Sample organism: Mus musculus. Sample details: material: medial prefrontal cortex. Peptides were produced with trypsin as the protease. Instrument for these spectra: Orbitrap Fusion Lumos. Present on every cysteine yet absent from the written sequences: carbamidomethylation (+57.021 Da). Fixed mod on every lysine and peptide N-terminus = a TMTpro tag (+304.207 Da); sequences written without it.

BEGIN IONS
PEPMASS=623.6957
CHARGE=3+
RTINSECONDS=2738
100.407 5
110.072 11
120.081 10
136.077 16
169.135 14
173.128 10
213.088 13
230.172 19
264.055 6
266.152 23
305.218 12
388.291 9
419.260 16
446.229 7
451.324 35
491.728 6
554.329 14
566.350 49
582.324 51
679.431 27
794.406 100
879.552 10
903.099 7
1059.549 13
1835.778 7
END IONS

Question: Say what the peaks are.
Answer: 451.324 = y1 | 566.350 = y2 | 679.431 = y3 | 879.552 = y5 | 419.260 = b1 | 582.324 = b2 | 794.406 = b4 | 1059.549 = b7-H2O | 554.329 = a2 | 213.088 = int PD | 136.077 = Imm-Y | 305.218 = tag ion

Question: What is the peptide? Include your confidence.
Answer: NYPDPVSIIDK
Certainty: 99%

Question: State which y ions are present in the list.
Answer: y1, y2, y3 and y5.